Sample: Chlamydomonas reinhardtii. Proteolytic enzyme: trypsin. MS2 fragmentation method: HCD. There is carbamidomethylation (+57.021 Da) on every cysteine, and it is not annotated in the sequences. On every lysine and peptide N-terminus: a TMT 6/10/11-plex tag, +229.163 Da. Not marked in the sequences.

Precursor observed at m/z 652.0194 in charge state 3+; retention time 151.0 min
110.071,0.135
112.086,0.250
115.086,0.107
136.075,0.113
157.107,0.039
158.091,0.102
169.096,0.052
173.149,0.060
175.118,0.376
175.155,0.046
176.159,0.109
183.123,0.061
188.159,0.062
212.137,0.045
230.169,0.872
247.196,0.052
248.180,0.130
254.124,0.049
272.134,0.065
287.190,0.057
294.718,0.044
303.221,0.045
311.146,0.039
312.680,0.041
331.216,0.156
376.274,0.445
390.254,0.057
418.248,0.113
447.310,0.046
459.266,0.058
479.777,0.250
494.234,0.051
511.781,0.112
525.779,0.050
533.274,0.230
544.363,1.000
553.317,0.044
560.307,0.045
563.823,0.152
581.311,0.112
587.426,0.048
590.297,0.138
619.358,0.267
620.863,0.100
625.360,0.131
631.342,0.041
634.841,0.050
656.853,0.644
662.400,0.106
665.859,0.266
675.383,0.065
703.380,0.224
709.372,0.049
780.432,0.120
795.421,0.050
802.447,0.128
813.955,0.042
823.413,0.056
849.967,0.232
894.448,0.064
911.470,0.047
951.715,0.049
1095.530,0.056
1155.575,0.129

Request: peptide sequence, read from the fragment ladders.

The precursor sits at m/z 652.0194 with charge 3+, so the neutral mass is 1953.036 Da.

y-ion ladder, read starting at the C-terminus, from H2O plus a proton (19.018):
y1 376.274: +357.256 = K(+229.16)
y2 447.310: +71.036 = A
y3 544.363: +97.053 = P
Spacing between the final y ion and MH+: 1409.68 = a gap of unknown composition

b series, N-terminal end first, starting from the mass of a proton (1.007):
b1 331.216: +330.209 = T with the terminal +229.16
b2 418.248: +87.032 = S
b3 533.274: +115.026 = D
b4 590.297: +57.023 = G
b5 703.380: +113.083 = L/I
b6 802.447: +99.067 = V

Joining the ladders at b 802.447 and y 544.363: 608.24 = a gap of unknown composition

Result: TSDGLV[608.24]PAK, incomplete where a mass is shown. L = Leu or Ile.

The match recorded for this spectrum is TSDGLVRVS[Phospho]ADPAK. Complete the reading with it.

Gap 608.24 -> RVS[Phospho]AD (608.232)
Peptide mass: 1953.034 Da (calculated).

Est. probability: 0.99
Annotation: immonium R-NH3 = 112.086, PA internal = 169.096, cleaved tag = 230.169, a1 = 303.221, b1 = 331.216, y1 = 376.274, a2 = 390.254, b2 = 418.248, y2 = 447.310, b7(2+) = 479.777, b3 = 533.274, y3 = 544.363, b9-H3PO4(2+) = 563.823, b4 = 590.297, prec-H3PO4(3+) = 619.358, b11-H3PO4(2+) = 656.853, y11-H3PO4(2+) = 662.400, a5 = 675.383, b5 = 703.380, b6 = 802.447